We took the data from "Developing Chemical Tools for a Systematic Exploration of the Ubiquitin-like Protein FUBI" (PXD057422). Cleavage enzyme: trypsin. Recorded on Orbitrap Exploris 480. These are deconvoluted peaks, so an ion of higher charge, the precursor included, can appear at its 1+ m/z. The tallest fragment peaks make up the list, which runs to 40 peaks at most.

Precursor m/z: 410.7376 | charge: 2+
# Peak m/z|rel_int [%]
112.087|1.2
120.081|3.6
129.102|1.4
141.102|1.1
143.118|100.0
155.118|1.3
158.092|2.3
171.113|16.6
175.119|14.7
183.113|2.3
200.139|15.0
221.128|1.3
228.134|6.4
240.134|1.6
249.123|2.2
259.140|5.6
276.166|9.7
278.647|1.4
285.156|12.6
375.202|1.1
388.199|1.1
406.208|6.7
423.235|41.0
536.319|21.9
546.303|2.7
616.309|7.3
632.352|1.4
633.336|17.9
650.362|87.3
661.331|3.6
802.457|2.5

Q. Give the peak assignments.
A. 175.119: y1; 276.166: y2; 423.235: y3; 536.319: y4; 650.362: y5; 171.113: b2; 285.156: b3; 158.092: y1-NH3; 259.140: y2-NH3; 406.208: y3-NH3; 632.352: y5-H2O; 633.336: y5-NH3; 143.118: a2; 200.139: internal-IN-CO; 221.128: internal-FT-CO; 228.134: internal-IN; 249.123: internal-FT; 375.202: internal-NIF; 112.087: imm. R-NH3; 120.081: imm. F

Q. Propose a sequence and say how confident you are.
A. GINIFTR
Confidence in the match: secure
Not ruled out: n/a

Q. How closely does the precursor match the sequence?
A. The error is +0.4 ppm relative to the theoretical m/z of 410.7374.

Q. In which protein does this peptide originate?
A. Avidin (AVD, P02701, Gallus gallus), residues 140 to 146.